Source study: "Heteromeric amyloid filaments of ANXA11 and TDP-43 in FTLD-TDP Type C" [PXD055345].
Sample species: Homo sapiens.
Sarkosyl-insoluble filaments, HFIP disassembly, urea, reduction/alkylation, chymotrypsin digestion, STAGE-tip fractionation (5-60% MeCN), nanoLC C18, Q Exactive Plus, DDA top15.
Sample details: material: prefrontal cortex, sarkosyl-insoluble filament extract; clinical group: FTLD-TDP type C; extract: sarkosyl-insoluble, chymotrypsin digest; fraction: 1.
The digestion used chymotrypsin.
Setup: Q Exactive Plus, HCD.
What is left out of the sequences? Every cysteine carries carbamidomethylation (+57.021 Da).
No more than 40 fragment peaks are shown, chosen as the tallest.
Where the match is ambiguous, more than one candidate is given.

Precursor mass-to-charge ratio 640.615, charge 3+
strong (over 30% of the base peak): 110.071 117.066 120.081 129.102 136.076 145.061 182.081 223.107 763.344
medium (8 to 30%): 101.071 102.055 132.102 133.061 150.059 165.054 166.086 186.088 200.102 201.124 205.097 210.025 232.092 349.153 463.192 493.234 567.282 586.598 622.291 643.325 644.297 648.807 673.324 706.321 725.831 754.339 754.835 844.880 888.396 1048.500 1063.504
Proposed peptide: SGSYNDYLRAAQMHSGY, probability 99%
Mods: none
Chemical formula: C82H118N24O28S
Calculated monoisotopic mass: 1918.8268 Da
Matched intensity: 59%
Protein: RNA-binding protein 14 (RBM14, Q96PK6)
Position in protein: 649-665
Taxon: Homo sapiens
Observed mass: 1918.823 Da
Order taken from the database: S1-G2, L8-M13, H14-G16
Assignments: 182.081 -> y1, 463.192 -> y4, 567.282 -> y10²⁺, 648.807 -> y11²⁺, 706.321 -> y12²⁺, 763.344 -> y13²⁺, 844.880 -> y14²⁺, 888.396 -> y15²⁺, 145.061 -> b2, 232.092 -> b3, 754.339 -> y13-H2O²⁺, 754.835 -> y13-NH3²⁺, 117.066 -> a2, 200.102 -> internal-AQ, 101.071 -> imm Q, 110.071 -> imm H, 136.076 -> imm Y